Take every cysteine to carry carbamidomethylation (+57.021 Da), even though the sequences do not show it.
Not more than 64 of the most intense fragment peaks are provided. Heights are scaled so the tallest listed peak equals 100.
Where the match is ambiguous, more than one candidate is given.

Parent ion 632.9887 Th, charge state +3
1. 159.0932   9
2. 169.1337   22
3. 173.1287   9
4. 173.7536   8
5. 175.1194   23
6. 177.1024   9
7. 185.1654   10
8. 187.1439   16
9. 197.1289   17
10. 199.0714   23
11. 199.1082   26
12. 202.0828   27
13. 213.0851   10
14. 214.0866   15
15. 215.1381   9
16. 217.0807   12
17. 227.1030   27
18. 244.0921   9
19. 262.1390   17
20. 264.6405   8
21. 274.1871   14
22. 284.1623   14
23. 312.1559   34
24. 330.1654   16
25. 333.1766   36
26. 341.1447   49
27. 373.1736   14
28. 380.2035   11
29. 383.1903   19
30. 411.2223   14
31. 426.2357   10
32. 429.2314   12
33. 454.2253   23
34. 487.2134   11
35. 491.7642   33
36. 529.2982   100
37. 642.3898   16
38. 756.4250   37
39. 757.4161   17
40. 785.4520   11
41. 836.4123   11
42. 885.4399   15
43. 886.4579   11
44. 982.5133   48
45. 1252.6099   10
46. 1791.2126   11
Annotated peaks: y2 262.14 | y3 333.18 | y5 529.30 | y6 642.39 | y7 756.43 | y9 982.51 | y9^2+ 491.76 | b2 217.08 | b3 330.17 | b4 429.23 | b2-H2O 199.07 | b3-H2O 312.16 | b4-H2O 411.22 | PV-CO internal 169.13 | PV internal 197.13 | PE-CO internal 199.11 | NS internal 202.08 | DP internal 213.09 | PE internal 227.10 | EN internal 244.09 | PEN internal 341.14 | SGLD internal 373.17 | GLDP internal 383.19
Proposed sequence: ESIVNSGLDPENLPVADK
P(correct): 99%
Could also be: n/a
Modifications: none
Chemical formula: C81H133N21O31
Theoretical neutral mass: 1895.9476 Da
Cleavages seen: 9 of 17
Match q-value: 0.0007
Species: Cupriavidus metallidurans
Neutral mass: 1895.944 Da
Order not fixed by the main ion series: E1-S2, N5-D9, P10-E11, P14-V15, D17-K18

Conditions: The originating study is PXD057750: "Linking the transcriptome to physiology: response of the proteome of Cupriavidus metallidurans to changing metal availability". Origin (species): Cupriavidus metallidurans CH34. The sample: medium: Tris-buffered mineral salt medium with sodium gluconate. The digesting enzyme was trypsin. Tandem mass spectra were obtained on Orbitrap Exploris 480 by means of HCD fragmentation.